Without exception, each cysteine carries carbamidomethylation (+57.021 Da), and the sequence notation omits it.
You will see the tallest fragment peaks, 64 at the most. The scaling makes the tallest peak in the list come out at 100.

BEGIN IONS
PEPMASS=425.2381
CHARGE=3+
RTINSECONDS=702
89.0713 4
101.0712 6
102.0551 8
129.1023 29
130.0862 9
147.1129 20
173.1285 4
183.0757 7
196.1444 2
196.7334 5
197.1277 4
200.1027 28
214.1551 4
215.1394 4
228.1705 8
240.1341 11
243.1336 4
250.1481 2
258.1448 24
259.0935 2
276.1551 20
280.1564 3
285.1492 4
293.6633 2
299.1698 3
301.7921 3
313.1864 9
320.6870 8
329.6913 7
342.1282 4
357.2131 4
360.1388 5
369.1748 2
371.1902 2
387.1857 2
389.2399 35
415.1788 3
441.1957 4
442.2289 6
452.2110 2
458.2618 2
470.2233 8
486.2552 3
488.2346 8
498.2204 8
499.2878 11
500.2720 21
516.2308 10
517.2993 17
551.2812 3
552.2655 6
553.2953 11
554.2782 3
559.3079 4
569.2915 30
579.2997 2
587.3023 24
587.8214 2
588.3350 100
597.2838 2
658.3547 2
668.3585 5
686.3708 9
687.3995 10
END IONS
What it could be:
* VKEETVAQIEK [0.99]
Chemical formula: C55H96N14O20 | Theoretical neutral mass: 1272.6925 Da | Matched intensity: 80% | Bonds covered: 10 of 10
Peak labels:
Imm-Q 101.07
Imm-E 102.06
y1-H2O+ 129.10
y1-NH3+ 130.09
y1+ 147.11
internal-AQ 200.10
internal-IE-CO 215.14
b2+ 228.17
internal-IE 243.13
y4-H2O++ 250.15
y2-H2O+ 258.14
internal-EE 259.09
y2+ 276.16
b5-H2O++ 285.15
internal-VAQ 299.17
internal-AQI 313.19
internal-EET-H2O 342.13
b3+ 357.21
internal-EET 360.14
internal-KEE-H2O 369.17
internal-QIE 371.19
internal-KEE 387.19
y3+ 389.24
internal-AQIE 442.23
a4+ 458.26
b4+ 486.26
internal-KEET 488.23
y4-H2O+ 499.29
y4-NH3+ 500.27
y4+ 517.30
a5+ 559.31
b5-H2O+ 569.29
y10-NH3++ 579.30
b5+ 587.30
y10++ 587.82
y5+ 588.34
b6-H2O+ 668.36
b6+ 686.37
y6+ 687.40

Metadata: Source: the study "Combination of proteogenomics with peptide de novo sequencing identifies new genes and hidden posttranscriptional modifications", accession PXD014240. The material is from Sordaria macrospora. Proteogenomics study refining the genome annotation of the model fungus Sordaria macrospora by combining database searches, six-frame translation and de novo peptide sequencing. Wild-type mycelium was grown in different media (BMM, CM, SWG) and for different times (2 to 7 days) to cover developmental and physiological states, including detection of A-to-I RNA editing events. Sample conditions: strain: R19027 (wild type); genotype: wild type; genome: PRJNA391581; material: mycelium; time: 7 days; medium: BMM liquid medium; method: trypsin digestion, pH 8. The proteins had been digested by trypsin.